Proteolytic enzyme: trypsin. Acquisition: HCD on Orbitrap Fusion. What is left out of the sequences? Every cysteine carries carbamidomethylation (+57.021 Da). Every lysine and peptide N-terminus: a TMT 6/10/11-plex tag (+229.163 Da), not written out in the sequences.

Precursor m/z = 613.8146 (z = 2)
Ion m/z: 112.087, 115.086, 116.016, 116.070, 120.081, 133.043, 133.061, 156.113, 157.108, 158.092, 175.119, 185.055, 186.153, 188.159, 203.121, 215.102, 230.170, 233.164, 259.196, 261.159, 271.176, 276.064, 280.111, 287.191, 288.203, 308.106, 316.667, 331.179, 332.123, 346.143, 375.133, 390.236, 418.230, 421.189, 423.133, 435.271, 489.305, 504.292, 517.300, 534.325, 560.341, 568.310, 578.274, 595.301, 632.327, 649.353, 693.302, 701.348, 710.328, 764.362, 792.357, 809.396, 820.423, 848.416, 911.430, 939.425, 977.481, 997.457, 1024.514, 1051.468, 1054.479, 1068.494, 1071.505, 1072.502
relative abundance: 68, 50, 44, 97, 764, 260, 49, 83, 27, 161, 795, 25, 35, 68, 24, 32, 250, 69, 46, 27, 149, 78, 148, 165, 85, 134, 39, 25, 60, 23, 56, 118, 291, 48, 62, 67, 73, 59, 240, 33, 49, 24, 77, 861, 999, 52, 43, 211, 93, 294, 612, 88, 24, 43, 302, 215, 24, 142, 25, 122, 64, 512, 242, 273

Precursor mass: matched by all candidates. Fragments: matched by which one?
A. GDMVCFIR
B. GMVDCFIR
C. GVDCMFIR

B = GMVDCFIR. b and y ions matched to peaks: 8 for A, 12 for B and 7 for C.

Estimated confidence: confident
Matched peaks:
- 112.087: immonium R-NH3
- 120.081: immonium F
- 133.043: immonium C(cam)
- 157.108: y1-H2O
- 158.092: y1-NH3
- 175.119: y1
- 215.102: VD internal
- 230.170: intact tag
- 233.164: FI-CO internal
- 259.196: a1
- 261.159: FI internal
- 271.176: y2-NH3
- 276.064: DC internal
- 280.111: CF-CO internal
- 287.191: b1
- 288.203: y2
- 308.106: CF internal
- 346.143: MVD internal
- 375.133: VDC internal
- 390.236: a2
- 418.230: b2
- 421.189: CFI internal
- 423.133: DCF internal
- 435.271: y3
- 489.305: a3
- 517.300: b3
- 578.274: y4-NH3
- 595.301: y4
- 632.327: b4
- 693.302: y5-NH3
- 710.328: y5
- 764.362: a5
- 792.357: b5
- 809.396: y6
- 911.430: a6
- 939.425: b6